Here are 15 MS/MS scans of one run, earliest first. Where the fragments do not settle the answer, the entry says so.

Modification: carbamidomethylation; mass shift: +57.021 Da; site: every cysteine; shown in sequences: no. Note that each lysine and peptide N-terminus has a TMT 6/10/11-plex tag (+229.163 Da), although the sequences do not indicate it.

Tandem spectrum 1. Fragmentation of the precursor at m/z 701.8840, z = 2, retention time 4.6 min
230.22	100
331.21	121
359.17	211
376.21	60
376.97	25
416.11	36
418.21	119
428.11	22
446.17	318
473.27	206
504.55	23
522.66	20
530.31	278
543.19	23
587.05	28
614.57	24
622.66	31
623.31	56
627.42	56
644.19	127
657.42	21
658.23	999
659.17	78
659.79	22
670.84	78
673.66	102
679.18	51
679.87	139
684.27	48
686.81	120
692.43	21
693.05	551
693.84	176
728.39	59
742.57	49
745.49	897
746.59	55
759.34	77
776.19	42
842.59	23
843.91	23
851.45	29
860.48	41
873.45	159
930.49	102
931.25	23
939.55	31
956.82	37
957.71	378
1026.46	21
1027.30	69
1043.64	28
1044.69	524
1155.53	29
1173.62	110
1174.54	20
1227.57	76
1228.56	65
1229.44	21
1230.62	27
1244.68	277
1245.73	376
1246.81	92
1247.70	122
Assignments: 376.21: y1 +K | 473.27: y2 +P | 530.31: y3 +G | 644.19: y4 +N | 745.49: y5 +T | 860.48: y6 +D | 957.71: y7 +P | 1044.69: y8 +S | 359.17: b1 +E | 446.17: b2 +S | 543.19: b3 +P | 658.23: b4 +D | 759.34: b5 +T | 873.45: b6 +N | 930.49: b7 +G | 627.42: y4-NH3 | 728.39: y5-NH3 | 939.55: y7-H2O | 1026.46: y8-H2O | 428.11: b2-H2O | 331.21: a1 | 418.21: a2 | 693.05: p-H2O++ | 659.17: b4 M+1 | 746.59: y5 M+1
Suggested sequence: ESPDTNGPK
Confidence: 0.99
Close rivals: none in contention
Precursor mass error: +2.1 ppm
Matched intensity: 67%
Species: Homo sapiens
Neutral mass: 1401.753 Da

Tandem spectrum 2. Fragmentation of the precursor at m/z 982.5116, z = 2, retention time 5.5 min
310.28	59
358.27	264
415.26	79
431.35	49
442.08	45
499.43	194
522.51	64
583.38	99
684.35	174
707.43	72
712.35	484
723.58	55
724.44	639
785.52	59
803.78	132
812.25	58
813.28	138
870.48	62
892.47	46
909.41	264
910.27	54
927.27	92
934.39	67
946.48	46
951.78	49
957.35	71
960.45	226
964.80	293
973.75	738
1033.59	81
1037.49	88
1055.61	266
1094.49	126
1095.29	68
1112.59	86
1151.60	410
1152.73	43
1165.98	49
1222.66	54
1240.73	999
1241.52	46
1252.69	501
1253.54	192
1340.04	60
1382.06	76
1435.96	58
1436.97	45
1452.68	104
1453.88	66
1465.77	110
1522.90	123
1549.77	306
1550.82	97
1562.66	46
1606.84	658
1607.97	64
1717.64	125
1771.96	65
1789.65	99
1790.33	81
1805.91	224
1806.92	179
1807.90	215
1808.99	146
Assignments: 442.08: y4 | 499.43: y5 +G | 724.44: y7 +PQ | 1037.49: y10 +QGQ | 1151.60: y12 +GG | 1252.69: y13 +T | 1452.68: y15 +AE | 1549.77: y16 +P | 1606.84: y17 +G | 803.78: y17++ | 358.27: b1 +Q | 415.26: b2 +G | 583.38: b4 +PA | 712.35: b5 +E | 813.28: b6 +T | 870.48: b7 +G | 927.27: b8 +G | 1055.61: b9 +Q | 1112.59: b10 +G | 1240.73: b11 +Q | 1465.77: b13 +PQ | 1522.90: b14 +G | 707.43: y7-NH3 | 892.47: y9-NH3 | 1222.66: b11-H2O | 1771.96: b17-H2O | 684.35: a5 | 785.52: a6 | 909.41: y9 or b8-H2O | 1094.49: y11 or b10-H2O | 973.75: p-H2O++ | 1152.73: y12 M+1 | 1253.54: y13 M+1 | 1550.82: y16 M+1 | 1607.97: y17 M+1
Suggested sequence: QGPAETGGQGQPQGPGLR
Confidence: 0.99
Close rivals: none in contention
Precursor mass error: +0.6 ppm
Matched intensity: 74%
Species: Homo sapiens
Neutral mass: 1963.009 Da

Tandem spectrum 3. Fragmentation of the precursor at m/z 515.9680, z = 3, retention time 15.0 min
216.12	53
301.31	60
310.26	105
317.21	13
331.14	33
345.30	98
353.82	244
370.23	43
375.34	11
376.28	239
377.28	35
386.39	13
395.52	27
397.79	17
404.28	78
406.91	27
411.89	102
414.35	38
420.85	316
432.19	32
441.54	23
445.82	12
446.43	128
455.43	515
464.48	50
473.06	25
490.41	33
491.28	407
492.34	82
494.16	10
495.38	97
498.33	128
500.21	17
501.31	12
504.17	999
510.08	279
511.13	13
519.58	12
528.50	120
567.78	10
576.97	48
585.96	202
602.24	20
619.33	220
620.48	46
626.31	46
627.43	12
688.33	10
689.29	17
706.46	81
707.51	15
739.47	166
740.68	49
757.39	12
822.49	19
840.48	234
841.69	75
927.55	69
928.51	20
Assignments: 376.28: y1 +K | 491.28: y2 +D | 619.33: y3 +Q | 310.26: y3++ | 706.46: y4 +S | 353.82: y4++ | 404.28: y5++ +T | 414.35: b2 +IA | 626.31: b4 +PD | 739.47: b5 +L | 370.23: b5++ | 840.48: b6 +T | 420.85: b6++ | 927.55: b7 +S | 464.48: b7++ | 528.50: b8++ +Q | 585.96: b9++ +D | 411.89: b6-H2O++ | 455.43: b7-H2O++ | 576.97: b9-H2O++ | 510.08: p-H2O+++ | 377.28: y1 M+1 | 492.34: y2 M+1 | 620.48: y3 M+1 | 627.43: b4 M+1 | 707.51: y4 M+1 | 928.51: b7 M+1
Suggested sequence: IAPDLTSQDK
Confidence: 0.99
Close rivals: none in contention
Precursor mass error: +0.4 ppm
Matched intensity: 64%
Species: Homo sapiens
Neutral mass: 1544.882 Da

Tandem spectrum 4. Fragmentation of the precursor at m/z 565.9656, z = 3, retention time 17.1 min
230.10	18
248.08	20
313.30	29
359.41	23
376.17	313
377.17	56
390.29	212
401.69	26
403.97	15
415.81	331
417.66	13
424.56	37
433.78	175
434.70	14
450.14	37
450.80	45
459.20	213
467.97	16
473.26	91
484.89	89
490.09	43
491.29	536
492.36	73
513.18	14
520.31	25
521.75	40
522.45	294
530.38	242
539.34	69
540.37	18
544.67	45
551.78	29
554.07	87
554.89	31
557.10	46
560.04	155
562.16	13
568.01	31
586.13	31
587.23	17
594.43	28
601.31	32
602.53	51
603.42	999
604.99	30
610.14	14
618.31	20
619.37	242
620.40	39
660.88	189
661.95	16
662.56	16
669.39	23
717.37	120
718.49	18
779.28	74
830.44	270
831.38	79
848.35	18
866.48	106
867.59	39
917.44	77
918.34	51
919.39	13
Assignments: 376.17: y1 +K | 491.29: y2 +D | 619.37: y4 +GA | 779.28: y5 +C | 390.29: y5++ | 866.48: y6 +S | 433.78: y6++ | 717.37: b4 | 830.44: b5 +I | 415.81: b5++ | 917.44: b6 +S | 459.20: b6++ | 539.34: b7++ +C | 603.42: b9++ +GA | 660.88: b10++ +D | 473.26: y2-H2O | 601.31: y4-H2O | 530.38: b7-H2O++ | 560.04: p-H2O+++ | 377.17: y1 M+1 | 492.36: y2 M+1 | 620.40: y4 M+1 | 718.49: b4 M+1 | 831.38: b5 M+1 | 867.59: y6 M+1 | 918.34: b6 M+1
Suggested sequence: DIQMISCGADK
Confidence: 0.99
Close rivals: none in contention
Precursor mass error: +0.7 ppm
Matched intensity: 78%
Species: Homo sapiens
Neutral mass: 1694.875 Da

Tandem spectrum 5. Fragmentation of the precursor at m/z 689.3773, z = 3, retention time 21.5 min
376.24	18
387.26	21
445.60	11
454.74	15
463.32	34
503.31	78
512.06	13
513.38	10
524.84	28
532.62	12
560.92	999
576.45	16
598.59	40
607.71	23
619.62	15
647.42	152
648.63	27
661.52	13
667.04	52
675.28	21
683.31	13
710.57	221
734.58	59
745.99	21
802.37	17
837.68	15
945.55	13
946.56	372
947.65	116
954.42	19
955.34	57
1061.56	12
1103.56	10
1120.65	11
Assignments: 463.32: y2 +SK | 647.42: y4 +AL | 946.56: y7 +PSD | 1061.56: y8 +D | 667.04: y10++ +RD | 734.58: b4 | 503.31: b6++ +RD | 1120.65: b7 +D | 560.92: b7++ | 710.57: b10++ +PSD | 745.99: b11++ +A | 947.65: y7 M+1
Suggested sequence: YLLDRDDPSDALSK
Confidence: 0.99
Close rivals: none in contention
Precursor mass error: +0.2 ppm
Matched intensity: 83%
Species: Homo sapiens
Neutral mass: 2065.110 Da

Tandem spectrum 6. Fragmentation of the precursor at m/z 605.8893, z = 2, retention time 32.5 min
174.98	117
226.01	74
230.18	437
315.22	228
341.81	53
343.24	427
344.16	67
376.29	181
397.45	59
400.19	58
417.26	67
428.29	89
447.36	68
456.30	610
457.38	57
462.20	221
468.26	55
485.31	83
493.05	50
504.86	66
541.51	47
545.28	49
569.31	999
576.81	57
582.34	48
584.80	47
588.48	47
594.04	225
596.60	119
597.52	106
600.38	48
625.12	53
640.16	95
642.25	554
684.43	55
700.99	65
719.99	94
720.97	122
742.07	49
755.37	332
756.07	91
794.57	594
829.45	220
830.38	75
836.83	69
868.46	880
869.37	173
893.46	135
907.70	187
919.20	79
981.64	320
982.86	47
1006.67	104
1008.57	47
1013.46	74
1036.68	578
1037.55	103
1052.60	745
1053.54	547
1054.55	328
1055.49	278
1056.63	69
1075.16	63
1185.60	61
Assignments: 174.98: y1 +R | 417.26: y3 +LE | 545.28: y4 +Q | 642.25: y5 +P | 755.37: y6 +L | 868.46: y7 +I | 343.24: b1 +L | 456.30: b2 +I | 569.31: b3 +L | 794.57: b5 +PQ | 907.70: b6 +L | 1036.68: b7 +E | 400.19: y3-NH3 | 315.22: a1 | 428.29: a2 | 541.51: a3 | 1008.57: a7 | 596.60: p-H2O++ | 457.38: b2 M+1 | 869.37: y7 M+1 | 1037.55: b7 M+1
Suggested sequence: LILPQLER
Confidence: 0.99
Close rivals: none in contention
Precursor mass error: -0.6 ppm
Matched intensity: 52%
Species: Homo sapiens
Neutral mass: 1209.764 Da

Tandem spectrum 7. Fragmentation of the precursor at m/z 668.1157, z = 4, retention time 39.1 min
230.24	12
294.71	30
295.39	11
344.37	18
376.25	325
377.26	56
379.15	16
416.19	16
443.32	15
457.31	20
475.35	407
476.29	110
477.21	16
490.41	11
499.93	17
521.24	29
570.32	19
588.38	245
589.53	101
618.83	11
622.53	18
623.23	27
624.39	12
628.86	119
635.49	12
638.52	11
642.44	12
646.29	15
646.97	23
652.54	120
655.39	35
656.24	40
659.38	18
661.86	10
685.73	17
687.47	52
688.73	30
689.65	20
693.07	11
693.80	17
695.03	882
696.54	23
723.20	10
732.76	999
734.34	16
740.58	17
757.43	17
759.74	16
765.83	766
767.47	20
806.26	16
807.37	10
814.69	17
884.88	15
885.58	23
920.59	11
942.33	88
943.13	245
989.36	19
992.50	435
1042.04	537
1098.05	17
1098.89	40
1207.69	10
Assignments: 376.25: y1 +K | 475.35: y2 +V | 588.38: y3 +I | 294.71: y3++ | 687.47: y4 +V | 1042.04: y17++ | 695.03: y17+++ | 885.58: b6 | 942.33: b15++ | 655.39: y10-H2O++ | 377.26: y1 M+1 | 476.29: y2 M+1 | 589.53: y3 M+1
Suggested sequence: EMPAVQLDTQHMGTDVVIVK
Confidence: 0.99
Close rivals: none in contention
Precursor mass error: +0.1 ppm
Matched intensity: 45%
Species: Homo sapiens
Neutral mass: 2668.434 Da

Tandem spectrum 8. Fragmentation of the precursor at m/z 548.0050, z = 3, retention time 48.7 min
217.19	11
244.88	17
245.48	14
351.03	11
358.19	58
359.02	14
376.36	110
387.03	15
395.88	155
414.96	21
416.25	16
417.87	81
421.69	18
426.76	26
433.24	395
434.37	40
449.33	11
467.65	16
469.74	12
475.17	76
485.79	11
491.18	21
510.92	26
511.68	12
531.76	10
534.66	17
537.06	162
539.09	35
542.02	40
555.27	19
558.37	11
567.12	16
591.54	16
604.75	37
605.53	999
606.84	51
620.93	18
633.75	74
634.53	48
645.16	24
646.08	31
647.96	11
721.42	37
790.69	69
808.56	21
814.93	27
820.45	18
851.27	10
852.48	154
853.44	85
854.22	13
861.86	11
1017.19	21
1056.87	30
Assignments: 376.36: y1 +K | 433.24: y2 +G | 790.69: y5 +PFL | 395.88: y5++ | 852.48: b6 | 426.76: b6++ | 605.53: b9++ +PFL | 358.19: y1-H2O | 721.42: b5-H2O | 417.87: b6-H2O++ | 359.02: y1-H2O M+1 | 434.37: y2 M+1 | 853.44: b6 M+1
Suggested sequence: EPPVSLPFLGK
Confidence: 0.90
Close rivals: none in contention
Precursor mass error: +1.5 ppm
Matched intensity: 67%
Species: Homo sapiens
Neutral mass: 1640.993 Da

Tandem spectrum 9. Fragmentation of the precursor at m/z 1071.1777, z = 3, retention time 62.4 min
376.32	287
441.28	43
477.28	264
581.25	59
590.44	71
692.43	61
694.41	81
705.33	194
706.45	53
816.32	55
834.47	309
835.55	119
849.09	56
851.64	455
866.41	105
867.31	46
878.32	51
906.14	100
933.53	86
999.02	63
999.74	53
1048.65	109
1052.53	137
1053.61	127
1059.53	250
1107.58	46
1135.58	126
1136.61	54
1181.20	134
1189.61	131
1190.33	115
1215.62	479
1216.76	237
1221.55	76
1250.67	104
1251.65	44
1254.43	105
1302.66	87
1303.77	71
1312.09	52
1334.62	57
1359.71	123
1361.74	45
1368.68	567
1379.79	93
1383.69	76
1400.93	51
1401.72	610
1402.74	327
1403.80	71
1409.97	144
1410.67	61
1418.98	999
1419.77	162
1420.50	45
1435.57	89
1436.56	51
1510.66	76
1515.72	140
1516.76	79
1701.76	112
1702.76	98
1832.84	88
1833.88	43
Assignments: 376.32: y1 +K | 477.28: y2 +T | 590.44: y3 +L | 705.33: y4 +D | 834.47: y5 +E | 933.53: y6 +V | 1048.65: y7 +D | 1135.58: y8 +S | 1250.67: y9 +D | 1379.79: y10 +E | 1510.66: y11 +M | 849.09: y12++ +W | 906.14: y13++ +N | 999.02: y15++ +SV | 581.25: b3 +STY | 694.41: b4 +L | 866.41: b6 +GD | 1052.53: b7 +W | 1215.62: b8 +Y | 1401.72: b10 +SV | 1515.72: b11 +N | 1701.76: b12 +W | 851.64: b12++ | 1832.84: b13 +M | 1189.61: b18++ | 1254.43: b19++ +E | 1418.98: b22++ +DLT | 1361.74: y10-H2O | 1383.69: b10-H2O | 1302.66: b9 or b20-H2O++ | 706.45: y4 M+1 | 835.55: y5 M+1 | 867.31: b6 M+1 | 1136.61: y8 M+1 | 1216.76: b8 M+1 | 1251.65: y9 M+1 | 1402.74: b10 M+1 | 1516.76: b11 M+1 | 1702.76: b12 M+1 | 1833.88: b13 M+1
Suggested sequence: STYLGDWYSVNWMEDSDVEDLTK
Confidence: 0.99
Close rivals: none in contention
Precursor mass error: +0.1 ppm
Matched intensity: 73%
Species: Homo sapiens
Neutral mass: 3210.511 Da

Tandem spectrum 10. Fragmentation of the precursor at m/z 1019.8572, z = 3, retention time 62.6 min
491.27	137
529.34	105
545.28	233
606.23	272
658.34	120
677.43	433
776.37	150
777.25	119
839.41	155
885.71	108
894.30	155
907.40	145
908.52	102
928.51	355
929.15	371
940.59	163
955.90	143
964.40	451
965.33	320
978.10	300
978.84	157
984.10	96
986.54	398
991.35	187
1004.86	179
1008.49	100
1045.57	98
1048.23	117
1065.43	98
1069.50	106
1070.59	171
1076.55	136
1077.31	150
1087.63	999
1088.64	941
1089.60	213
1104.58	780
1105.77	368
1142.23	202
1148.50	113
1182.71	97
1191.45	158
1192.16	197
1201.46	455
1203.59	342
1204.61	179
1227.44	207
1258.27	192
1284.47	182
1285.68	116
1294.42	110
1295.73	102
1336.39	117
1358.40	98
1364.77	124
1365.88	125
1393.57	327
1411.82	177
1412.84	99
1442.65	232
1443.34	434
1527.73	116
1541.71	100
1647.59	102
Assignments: 491.27: y4 | 606.23: y5 +D | 677.43: y6 +A | 776.37: y7 +V | 907.40: y8 +M | 964.40: y9 +G | 1077.31: y10 +L | 1148.50: y11 +A | 529.34: b2 +WL | 839.41: b6 | 940.59: b7 +T | 1087.63: b8 +F | 1411.82: b11 +PVQ | 955.90: b17++ | 991.35: b18++ +A | 1076.55: b20++ +LG | 1191.45: b22++ +MV | 1284.47: b24++ +AD | 1442.65: b27++ +CGV | 1069.50: b8-H2O | 908.52: y8 M+1 | 965.33: y9 M+1 | 1412.84: b11 M+1
Suggested sequence: WLPAAATFPVQDPASGAALGMVADCGVR
Confidence: 0.90
Close rivals: none in contention
Precursor mass error: +2.7 ppm
Matched intensity: 36%
Species: Homo sapiens
Neutral mass: 3056.550 Da

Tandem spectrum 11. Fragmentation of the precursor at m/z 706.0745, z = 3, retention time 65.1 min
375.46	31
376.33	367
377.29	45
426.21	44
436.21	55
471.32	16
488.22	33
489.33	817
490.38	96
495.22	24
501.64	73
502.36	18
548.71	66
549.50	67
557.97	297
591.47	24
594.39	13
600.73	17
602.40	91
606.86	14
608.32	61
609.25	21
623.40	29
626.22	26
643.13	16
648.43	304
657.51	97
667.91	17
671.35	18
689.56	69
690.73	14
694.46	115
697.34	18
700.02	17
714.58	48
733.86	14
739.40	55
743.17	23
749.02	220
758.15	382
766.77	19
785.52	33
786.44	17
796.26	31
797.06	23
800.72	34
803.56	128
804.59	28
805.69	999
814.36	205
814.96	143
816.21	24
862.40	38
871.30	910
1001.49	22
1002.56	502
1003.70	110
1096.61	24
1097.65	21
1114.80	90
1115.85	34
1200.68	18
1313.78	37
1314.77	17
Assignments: 376.33: y1 +K | 489.33: y2 +I | 602.40: y3 +L | 689.56: y4 +S | 803.56: y5 +N | 1114.80: y8 +PTI | 557.97: y8++ | 623.40: y9++ +M | 1002.56: b7 | 1200.68: b9 +PT | 1313.78: b10 +I | 657.51: b10++ | 714.58: b11++ +N | 758.15: b12++ +S | 814.36: b13++ +L | 871.30: b14++ +I | 785.52: y5-H2O | 648.43: b10-H2O++ | 749.02: b12-H2O++ | 805.69: b13-H2O++ | 377.29: y1 M+1 | 490.38: y2 M+1 | 690.73: y4 M+1 | 786.44: y5-H2O M+1 | 804.59: y5 M+1 | 1003.70: b7 M+1 | 1115.85: y8 M+1 | 1314.77: b10 M+1
Suggested sequence: GDLQDLMPTINSLIK
Confidence: 0.99
Close rivals: none in contention
Precursor mass error: +0.1 ppm
Matched intensity: 83%
Species: Homo sapiens
Neutral mass: 2115.202 Da

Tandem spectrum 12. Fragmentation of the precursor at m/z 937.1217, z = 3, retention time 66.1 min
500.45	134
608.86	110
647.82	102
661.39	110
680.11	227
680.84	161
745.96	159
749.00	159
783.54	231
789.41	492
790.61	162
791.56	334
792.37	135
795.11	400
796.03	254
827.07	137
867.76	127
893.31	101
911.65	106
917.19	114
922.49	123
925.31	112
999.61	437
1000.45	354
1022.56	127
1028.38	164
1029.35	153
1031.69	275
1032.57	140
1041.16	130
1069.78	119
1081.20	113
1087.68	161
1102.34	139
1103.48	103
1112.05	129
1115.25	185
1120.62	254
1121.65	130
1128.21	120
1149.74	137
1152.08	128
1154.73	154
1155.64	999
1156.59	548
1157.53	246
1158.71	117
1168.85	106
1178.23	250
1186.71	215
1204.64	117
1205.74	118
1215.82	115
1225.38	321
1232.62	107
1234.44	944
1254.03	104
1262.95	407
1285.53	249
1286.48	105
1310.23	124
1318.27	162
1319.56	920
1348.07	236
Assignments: 1028.38: y11 | 1285.53: y14 +GAE | 661.39: b4 | 789.41: b5 +Q | 999.61: b7 +PI | 791.56: b13++ | 827.07: b14++ +A | 1120.62: b19++ | 1234.44: b22++ +GGL | 1262.95: b23++ +G | 1319.56: b24++ +L | 1225.38: b22-H2O++ | 790.61: b5 M+1 | 1000.45: b7 M+1 | 1286.48: y14 M+1
Suggested sequence: SLACQPISFSGFGAEDDDLGGLGLGP
Confidence: 0.60
Close rivals: none in contention
Neutral mass: 2808.343 Da

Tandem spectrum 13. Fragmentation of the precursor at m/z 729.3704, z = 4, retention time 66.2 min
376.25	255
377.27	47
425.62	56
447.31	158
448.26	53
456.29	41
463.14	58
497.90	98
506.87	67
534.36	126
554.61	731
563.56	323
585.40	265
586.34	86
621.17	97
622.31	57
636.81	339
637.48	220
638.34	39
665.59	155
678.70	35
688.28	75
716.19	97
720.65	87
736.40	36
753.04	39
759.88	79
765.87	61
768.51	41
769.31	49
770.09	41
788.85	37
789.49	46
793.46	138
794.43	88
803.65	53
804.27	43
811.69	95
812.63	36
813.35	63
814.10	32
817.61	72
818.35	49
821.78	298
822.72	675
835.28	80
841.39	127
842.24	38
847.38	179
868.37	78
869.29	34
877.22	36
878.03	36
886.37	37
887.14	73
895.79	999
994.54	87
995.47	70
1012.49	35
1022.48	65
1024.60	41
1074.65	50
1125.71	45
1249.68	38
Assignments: 376.25: y1 +K | 447.31: y2 +A | 534.36: y3 +S | 768.51: y5 +FS | 793.46: y12++ | 821.78: y13++ +G | 895.79: y14++ +F | 456.29: b2 +LL | 585.40: b3 +E | 1012.49: b8 | 1125.71: b9 +L | 563.56: b9++ | 636.81: b10++ +F | 665.59: b11++ +G | 994.54: b8-H2O | 377.27: y1 M+1 | 448.26: y2 M+1 | 586.34: b3 M+1
Suggested sequence: LLEPSVGSLFGDDEDDDLFSSAK
Confidence: 0.99
Close rivals: none in contention
Precursor mass error: -0.4 ppm
Matched intensity: 45%
Neutral mass: 2913.452 Da

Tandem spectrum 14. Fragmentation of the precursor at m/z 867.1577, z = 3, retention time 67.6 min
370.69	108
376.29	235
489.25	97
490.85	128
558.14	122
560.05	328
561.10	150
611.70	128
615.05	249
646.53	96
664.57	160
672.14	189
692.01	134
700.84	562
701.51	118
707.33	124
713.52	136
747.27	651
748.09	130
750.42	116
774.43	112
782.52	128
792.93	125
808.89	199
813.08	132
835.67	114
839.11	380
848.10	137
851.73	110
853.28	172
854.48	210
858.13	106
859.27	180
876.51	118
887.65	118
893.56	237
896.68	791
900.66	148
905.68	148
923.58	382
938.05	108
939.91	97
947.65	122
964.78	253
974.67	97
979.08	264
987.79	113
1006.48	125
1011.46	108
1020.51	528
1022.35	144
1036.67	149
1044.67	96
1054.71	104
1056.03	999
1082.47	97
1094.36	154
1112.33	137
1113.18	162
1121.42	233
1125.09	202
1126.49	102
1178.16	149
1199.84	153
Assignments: 376.29: y1 +K | 489.25: y2 +L | 707.33: y4 +FA | 923.58: y6 +DT | 1036.67: y7 +L | 1199.84: y8 +Y | 1044.67: b7 | 615.05: b9++ +AI | 700.84: b11++ +GD | 782.52: b12++ +Y | 839.11: b13++ +L | 896.68: b14++ +D | 1020.51: b16++ +TF | 1056.03: b17++ +A | 887.65: y14++ or b14-H2O++
Suggested sequence: TRPLEFAAIGDYLDTFALK
Confidence: 0.99
Close rivals: none in contention
Precursor mass error: +1.9 ppm
Matched intensity: 39%
Species: Homo sapiens
Neutral mass: 2598.451 Da

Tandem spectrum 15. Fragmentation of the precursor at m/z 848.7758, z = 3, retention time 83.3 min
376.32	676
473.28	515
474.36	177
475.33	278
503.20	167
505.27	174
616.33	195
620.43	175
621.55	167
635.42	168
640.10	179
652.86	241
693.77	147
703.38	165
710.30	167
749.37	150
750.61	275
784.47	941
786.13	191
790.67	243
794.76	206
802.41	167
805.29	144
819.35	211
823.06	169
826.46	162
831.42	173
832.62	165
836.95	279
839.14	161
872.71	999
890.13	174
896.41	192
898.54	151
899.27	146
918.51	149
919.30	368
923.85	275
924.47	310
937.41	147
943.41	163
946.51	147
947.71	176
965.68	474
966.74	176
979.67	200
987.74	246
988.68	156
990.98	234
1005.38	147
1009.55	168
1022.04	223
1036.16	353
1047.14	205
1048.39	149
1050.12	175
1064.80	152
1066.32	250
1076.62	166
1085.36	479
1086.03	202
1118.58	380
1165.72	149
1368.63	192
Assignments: 376.32: y1 +K | 505.27: y2 +E | 749.37: y4 +DE | 819.35: b5 | 640.10: b9++ | 898.54: b14++ | 1085.36: b17++ +DEE | 616.33: y3-H2O | 839.14: b13-H2O++ | 1165.72: b8 or y8
Suggested sequence: FLTDLFAQLTDEATDEEK
Confidence: 0.90
Close rivals: none in contention
Precursor mass error: +0.3 ppm
Matched intensity: 16%
Species: Homo sapiens
Neutral mass: 2543.306 Da

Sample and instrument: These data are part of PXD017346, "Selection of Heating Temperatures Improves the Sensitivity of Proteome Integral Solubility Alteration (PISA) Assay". The sample was sourced from Homo sapiens. Lysates reduced (TCEP), alkylated (iodoacetamide), SP3 on-bead Lys-C/trypsin digestion, TMT labelling, pooling, high-pH reversed-phase fractionation into 24 fractions; LC-MS/MS with FAIMS on Orbitrap Fusion. Conditions of this sample: material: cell line lysate. Peptides were generated by digestion with trypsin. These are CID spectra acquired on Orbitrap Fusion. Expect fragment mass errors of up to 0.5 m/z.